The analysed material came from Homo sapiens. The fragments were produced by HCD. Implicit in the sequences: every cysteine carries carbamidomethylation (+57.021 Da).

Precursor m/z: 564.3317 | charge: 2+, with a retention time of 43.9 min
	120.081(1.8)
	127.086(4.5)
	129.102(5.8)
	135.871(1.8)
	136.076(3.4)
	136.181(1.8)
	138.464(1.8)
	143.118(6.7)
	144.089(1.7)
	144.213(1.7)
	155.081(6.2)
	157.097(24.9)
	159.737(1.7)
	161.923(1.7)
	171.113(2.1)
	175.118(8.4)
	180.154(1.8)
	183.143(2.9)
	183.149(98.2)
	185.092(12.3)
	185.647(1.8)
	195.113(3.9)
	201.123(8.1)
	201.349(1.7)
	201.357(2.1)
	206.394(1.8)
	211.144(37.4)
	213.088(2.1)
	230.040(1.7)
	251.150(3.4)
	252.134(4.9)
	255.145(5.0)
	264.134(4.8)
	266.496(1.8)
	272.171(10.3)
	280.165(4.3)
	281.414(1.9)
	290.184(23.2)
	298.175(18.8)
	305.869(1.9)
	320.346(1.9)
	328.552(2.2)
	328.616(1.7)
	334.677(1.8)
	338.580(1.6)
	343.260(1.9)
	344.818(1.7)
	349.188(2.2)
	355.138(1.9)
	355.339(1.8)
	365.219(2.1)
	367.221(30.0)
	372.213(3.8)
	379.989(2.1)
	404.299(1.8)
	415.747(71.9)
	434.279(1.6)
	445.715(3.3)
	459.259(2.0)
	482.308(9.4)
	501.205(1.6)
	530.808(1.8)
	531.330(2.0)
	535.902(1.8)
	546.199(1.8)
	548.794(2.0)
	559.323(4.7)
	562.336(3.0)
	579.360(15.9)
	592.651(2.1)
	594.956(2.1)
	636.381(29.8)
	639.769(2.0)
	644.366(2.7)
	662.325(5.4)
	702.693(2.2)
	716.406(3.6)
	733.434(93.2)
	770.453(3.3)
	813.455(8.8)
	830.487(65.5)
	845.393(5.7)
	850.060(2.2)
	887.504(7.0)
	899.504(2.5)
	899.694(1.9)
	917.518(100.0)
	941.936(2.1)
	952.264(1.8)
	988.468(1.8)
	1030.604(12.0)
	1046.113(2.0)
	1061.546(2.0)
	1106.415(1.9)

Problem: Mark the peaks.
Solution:
127.09	internal PG-CO
155.08	internal PG
157.10	internal SP-CO
175.12	y(1)
183.15	a(2)
185.09	internal SP
195.11	internal PP
201.12	internal IS
211.14	b(2)
252.13	internal PPG
255.15	y(2)-NH3
272.17	y(2)
280.17	b(3)-H2O
290.18	y(5)++
298.18	b(3)
349.19	internal PPGP
365.22	internal GPPI
367.22	y(7)++
415.75	y(8)++
459.26	y(9)++
482.31	y(4)
559.32	internal PPGPPI
562.34	y(5)-NH3
579.36	y(5)
636.38	y(6)
716.41	y(7)-NH3
733.43	y(7)
813.46	y(8)-NH3
830.49	y(8)
899.50	y(9)-H2O
917.52	y(9)
1030.60	y(10)

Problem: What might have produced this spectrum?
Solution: PISPPGPPIPR (firm, 99%)

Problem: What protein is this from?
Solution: Titin (TTN, Q8WZ42), residues 15926 to 15936.

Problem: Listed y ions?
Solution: y1, y2, y4, y5, y6, y7, y8, y9 and y10.